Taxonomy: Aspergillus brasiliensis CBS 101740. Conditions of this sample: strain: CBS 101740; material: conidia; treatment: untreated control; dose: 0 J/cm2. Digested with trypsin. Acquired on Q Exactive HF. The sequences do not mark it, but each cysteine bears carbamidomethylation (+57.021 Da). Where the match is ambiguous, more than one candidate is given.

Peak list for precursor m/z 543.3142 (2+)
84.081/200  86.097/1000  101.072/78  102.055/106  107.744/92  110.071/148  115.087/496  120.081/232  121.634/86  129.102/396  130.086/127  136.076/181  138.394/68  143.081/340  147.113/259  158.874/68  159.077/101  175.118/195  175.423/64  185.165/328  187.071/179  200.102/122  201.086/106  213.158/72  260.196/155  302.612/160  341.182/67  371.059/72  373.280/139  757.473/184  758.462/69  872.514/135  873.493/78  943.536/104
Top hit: AAGEAEAILLK
Confidence in the match: 99%
Chemical formula: C48H84N12O16
Theoretical neutral mass: 1084.6128 Da
Bond coverage: 6 of 10
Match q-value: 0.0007
Neutral mass: 1084.614 Da
Fragment assignments:
  84.081 Imm-K-NH3
  86.097 Imm-L/I
  102.055 Imm-E
  115.087 a2
  129.102 y1-H2O
  130.086 y1-NH3
  143.081 b2
  147.113 y1
  159.077 GE-CO internal
  187.071 GE internal
  200.102 b3
  201.086 EA internal
  260.196 y2
  373.280 y3
  757.473 y7
  943.536 y9